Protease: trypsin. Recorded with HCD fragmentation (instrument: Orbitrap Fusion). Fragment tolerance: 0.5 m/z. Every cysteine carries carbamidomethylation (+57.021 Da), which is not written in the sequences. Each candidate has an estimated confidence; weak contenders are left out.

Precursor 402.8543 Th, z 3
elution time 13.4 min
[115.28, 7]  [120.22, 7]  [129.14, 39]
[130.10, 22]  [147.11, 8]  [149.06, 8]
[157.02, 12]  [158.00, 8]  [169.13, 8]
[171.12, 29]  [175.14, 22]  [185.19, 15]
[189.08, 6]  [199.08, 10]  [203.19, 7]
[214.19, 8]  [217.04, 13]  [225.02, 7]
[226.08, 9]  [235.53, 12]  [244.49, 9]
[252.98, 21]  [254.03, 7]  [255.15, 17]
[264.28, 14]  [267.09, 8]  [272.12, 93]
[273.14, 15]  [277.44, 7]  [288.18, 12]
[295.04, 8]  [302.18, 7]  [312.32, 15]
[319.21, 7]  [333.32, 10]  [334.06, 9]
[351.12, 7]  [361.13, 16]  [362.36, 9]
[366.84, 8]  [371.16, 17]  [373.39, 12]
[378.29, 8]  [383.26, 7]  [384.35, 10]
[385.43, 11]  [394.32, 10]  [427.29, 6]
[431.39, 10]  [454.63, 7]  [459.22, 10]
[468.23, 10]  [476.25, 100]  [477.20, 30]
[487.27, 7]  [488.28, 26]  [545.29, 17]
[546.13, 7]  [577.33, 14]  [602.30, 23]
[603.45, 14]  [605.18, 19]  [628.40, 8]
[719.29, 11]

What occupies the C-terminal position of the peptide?
Arginine [R].

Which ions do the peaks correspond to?
immonium F 120.22 | a1 129.14 | y1 175.14 | b2 214.19 | y2-NH3 255.15 | y2 272.12 | b3 361.13 | y3-H2O 383.26 | b4-NH3 or b9-H2O^2 459.22 | b9^2 468.23 | b4 476.25 | b4 iso1 477.20 | y4 488.28 | y5 545.29 | y5 iso1 546.13 | y6 602.30 | b7 719.29

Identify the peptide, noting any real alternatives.
  RGFDEGGSEPR, very high

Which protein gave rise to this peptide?
Putative transcriptional regulator, cold shock protein (TK0001_2794, A0A1P8QSU0), residues 13 to 23 (not unique: other genes encoding it, 1).